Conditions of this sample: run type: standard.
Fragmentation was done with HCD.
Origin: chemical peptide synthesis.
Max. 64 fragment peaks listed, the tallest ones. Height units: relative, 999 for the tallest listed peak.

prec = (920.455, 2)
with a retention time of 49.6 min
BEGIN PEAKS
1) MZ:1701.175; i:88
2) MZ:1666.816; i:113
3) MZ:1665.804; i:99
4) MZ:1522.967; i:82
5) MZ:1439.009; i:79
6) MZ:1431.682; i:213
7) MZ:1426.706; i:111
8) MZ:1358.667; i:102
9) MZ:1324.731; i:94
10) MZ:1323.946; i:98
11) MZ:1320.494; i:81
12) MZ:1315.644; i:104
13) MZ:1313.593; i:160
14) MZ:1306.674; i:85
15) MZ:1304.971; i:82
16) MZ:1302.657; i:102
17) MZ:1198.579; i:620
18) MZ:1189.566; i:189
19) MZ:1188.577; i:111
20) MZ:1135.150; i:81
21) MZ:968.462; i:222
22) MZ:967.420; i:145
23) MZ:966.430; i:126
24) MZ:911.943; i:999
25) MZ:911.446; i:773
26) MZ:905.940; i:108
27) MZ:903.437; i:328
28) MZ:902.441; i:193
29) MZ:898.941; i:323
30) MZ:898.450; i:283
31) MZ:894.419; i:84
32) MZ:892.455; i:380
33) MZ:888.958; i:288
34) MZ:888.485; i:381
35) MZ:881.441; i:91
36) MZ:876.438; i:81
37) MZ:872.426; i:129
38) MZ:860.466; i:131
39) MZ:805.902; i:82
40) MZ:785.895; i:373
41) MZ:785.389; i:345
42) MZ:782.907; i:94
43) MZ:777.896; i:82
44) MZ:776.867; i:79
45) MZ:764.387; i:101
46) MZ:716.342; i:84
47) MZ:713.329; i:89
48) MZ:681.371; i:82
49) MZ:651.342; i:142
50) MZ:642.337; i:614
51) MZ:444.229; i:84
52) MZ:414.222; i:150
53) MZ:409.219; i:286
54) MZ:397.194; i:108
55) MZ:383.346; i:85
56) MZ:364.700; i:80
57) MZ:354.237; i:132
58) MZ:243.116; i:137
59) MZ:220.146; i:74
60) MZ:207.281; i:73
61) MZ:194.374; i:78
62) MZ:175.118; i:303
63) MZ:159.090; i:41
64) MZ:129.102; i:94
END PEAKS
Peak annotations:
175.12  y1 +R
409.22  y3 +SF
651.34  y5 +LE
881.44  y7 +TE
968.46  y8 +S
1198.58  y10 +MV
1313.59  y11 +D
1426.71  y12 +I
414.22  b3 +AWR
642.34  b5 +ID
1189.57  b10
1302.66  b11 +L
1431.68  b12 +E
716.34  b12++
1665.80  b14 +SF
782.91  y13-H2O++
876.44  y14-NH3++
397.19  b3-NH3
911.45  precursor-H2O++
911.94  precursor-NH3++
159.09  Imm-W
1666.82  b14 isotope
Sequence: AWRIDMVSTELESFR
How sure: 99%
Chemical formula: C81H126N22O25S
Calculated mass: 1838.8985 Da
Explained intensity: 48%
Bonds covered: 9 of 14